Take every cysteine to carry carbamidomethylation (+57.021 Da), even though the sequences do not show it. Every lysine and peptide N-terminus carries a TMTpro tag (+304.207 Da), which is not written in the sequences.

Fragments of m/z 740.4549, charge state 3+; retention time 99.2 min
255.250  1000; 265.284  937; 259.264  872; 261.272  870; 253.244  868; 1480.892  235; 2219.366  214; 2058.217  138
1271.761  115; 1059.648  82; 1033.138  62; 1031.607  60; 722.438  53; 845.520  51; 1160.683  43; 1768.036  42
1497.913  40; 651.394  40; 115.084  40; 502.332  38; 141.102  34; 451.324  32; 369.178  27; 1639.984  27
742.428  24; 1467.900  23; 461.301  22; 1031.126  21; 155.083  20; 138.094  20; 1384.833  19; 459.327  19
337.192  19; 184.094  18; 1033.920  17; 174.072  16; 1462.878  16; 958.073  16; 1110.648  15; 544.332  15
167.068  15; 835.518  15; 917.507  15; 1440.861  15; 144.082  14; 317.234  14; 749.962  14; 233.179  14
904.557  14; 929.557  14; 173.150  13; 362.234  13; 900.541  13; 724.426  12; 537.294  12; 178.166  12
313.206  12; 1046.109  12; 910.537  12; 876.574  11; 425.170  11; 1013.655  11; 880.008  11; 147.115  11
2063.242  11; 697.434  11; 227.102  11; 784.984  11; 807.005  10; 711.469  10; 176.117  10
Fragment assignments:
362.234 b1
451.324 y1
502.332 a3
651.394 y3
722.438 y4
784.984 b10++
835.518 y5
845.520 y10++
929.557 y12++
1160.683 y8
1271.761 b7
1384.833 b8
1480.892 b9-NH3
1497.913 b9
1639.984 b11
Candidate: GPAPKPDLLAAEK
Assignment confidence: 90%
Mods: only the fixed ones | Explained intensity: 11% | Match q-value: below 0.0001 | Precursor neutral mass: 2218.343 Da | Order not shown by the fragments: P2-A3, P4-K5, P6-D7

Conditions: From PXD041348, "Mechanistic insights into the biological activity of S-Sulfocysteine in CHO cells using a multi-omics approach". This sample is of Cricetulus griseus origin. Cleavage enzyme: trypsin. Spectrometer: timsTOF Pro.